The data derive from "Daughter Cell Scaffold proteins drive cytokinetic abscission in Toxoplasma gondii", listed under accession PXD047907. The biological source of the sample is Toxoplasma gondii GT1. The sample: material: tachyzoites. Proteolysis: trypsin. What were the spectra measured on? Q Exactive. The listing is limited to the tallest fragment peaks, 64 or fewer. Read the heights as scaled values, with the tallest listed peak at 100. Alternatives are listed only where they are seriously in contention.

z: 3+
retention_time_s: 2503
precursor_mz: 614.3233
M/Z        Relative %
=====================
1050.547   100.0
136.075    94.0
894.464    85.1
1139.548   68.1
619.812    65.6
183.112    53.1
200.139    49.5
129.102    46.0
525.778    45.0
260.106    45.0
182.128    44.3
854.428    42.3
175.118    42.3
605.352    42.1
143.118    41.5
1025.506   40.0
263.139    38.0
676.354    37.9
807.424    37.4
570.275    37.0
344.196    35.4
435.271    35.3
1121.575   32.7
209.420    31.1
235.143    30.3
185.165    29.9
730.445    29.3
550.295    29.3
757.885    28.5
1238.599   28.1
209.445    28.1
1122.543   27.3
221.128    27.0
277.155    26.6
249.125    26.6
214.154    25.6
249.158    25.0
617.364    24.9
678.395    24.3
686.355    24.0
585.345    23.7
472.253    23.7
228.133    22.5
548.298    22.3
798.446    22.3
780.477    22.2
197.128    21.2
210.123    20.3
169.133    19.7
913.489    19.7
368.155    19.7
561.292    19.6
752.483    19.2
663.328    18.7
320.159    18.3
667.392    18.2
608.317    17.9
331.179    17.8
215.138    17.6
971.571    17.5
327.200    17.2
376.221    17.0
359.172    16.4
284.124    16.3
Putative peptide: QVVYLVNMSEKDFIR [99%]
Calculated monoisotopic mass: 1839.9553 Da; Precursor mass error: -3.9 ppm; Share of listed intensity explained: 43%; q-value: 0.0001; Source protein: Obg-like ATPase 1 (TGGT1_214350, A0A125YQA5); Order taken from the database: Q1-V2, S9-E10, F13-I14
Peak assignments: 136.075 = imm(Y), 894.464 = y7, 1139.548 = y9, 619.812 = y10++, 200.139 = a2, 175.118 = y1, 1025.506 = y8, 263.139 = internal-VY, 676.354 = y11++, 570.275 = y9++, 435.271 = y3, 235.143 = internal-VY-CO, 550.295 = y4, 757.885 = y12++, 277.155 = internal-YL, 249.158 = internal-YL-CO, 678.395 = y5, 472.253 = b4-H2O, 228.133 = b2, 798.446 = b7-H2O, 210.123 = b2-H2O, 608.317 = precursor-H2O+++, 327.200 = b3, 376.221 = internal-VYL